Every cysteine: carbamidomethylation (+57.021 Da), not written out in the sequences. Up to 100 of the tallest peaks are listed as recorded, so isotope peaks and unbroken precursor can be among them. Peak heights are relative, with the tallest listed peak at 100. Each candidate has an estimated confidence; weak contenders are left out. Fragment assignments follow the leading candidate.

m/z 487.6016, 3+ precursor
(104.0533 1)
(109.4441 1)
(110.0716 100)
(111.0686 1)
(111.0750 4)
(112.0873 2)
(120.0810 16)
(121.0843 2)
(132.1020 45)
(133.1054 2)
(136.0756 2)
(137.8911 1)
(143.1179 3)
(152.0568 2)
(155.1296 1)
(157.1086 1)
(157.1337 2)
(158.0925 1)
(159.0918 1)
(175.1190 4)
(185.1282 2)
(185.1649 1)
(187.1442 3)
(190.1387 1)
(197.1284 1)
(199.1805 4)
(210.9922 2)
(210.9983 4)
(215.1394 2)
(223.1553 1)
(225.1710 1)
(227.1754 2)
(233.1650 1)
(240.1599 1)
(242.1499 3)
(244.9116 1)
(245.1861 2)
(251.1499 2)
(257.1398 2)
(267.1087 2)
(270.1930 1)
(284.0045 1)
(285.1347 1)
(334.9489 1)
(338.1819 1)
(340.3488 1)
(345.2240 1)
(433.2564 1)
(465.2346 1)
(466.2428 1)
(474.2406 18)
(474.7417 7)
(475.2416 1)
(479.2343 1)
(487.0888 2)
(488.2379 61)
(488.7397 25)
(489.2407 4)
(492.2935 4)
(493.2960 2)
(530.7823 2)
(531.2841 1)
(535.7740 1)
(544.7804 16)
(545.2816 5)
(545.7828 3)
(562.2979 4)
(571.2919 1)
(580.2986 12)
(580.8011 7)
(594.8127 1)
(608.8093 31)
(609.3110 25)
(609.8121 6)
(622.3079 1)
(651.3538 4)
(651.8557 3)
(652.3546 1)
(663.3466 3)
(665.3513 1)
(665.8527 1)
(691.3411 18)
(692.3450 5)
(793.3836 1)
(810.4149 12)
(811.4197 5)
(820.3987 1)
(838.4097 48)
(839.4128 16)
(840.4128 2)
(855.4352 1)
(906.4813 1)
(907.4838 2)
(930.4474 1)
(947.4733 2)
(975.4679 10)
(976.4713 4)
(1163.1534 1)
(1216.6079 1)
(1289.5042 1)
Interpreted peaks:
132.1020: y1 +I
245.1861: y2 +L
270.1930: b2 +RL
433.2564: b3 +Y
562.2979: b4 +E
691.3411: b5 +E
838.4097: b6 +F
975.4679: b7 +H
544.7804: b8²⁺ +L
580.2986: b9²⁺ +A
1216.6079: b10 +G
608.8093: b10²⁺
665.3513: b11²⁺ +L
227.1754: y2-H2O
820.3987: b6-H2O
479.2343: b7-H2O²⁺
535.7740: b8-H2O²⁺
571.2919: b9-H2O²⁺
663.3466: a5
810.4149: a6
947.4733: a7
157.1337: internal-LA-CO
185.1282: internal-LA
223.1553: internal-HL-CO
242.1499: internal-LAG
251.1499: internal-HL
257.1398: internal-FH-CO
285.1347: internal-FH
110.0716: imm(H)
112.0873: imm(R-NH3)
120.0810: imm(F)
136.0756: imm(Y)
111.0750: imm(H) iso1
121.0843: imm(F) iso1
133.1054: y1 iso1
545.2816: b8²⁺ iso1
545.7828: b8²⁺ iso2
580.8011: b9²⁺ iso1
609.3110: b10²⁺ iso1
609.8121: b10²⁺ iso2
665.8527: b11²⁺ iso1
692.3450: b5 iso1
811.4197: a6 iso1
839.4128: b6 iso1
840.4128: b6 iso2
976.4713: b7 iso1
ID: RLYEEFHLAGLI (0.99)
Modifications: none | Calculated monoisotopic mass: 1459.7823 Da | Precursor mass error: +0.4 ppm | Share of listed intensity explained: 69% | Bonds covered: 10 of 11 | Source protein: Xanthine dehydrogenase molybdenum-binding subunit (xdhA, Q8X6C7) | Organism: Escherichia coli | Neutral mass: 1459.783 Da | Stretches of unproven order: R1-L2

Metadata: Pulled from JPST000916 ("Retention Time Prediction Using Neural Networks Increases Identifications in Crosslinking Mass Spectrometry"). Sample from Escherichia coli. E. coli K-12 lysate SEC-fractionated, crosslinked with DSS, pooled, reduced/alkylated, LysC/trypsin digested, SCX and hSAX fractionated; nano-RP C18 50 cm LC, Q Exactive HF (or Fusion Lumos), top10 stepped-HCD, precursors z=3-6. Recorded for this sample: strain: K-12 BW25113; material: cell lysate (soluble high molecular weight proteome); treatment: crosslinked with disuccinimidyl suberate; extract: SEC fractions pooled, SCX and hSAX fractionation; fraction: SCX 18, hSAX 10. Proteins were cut into peptides with trypsin.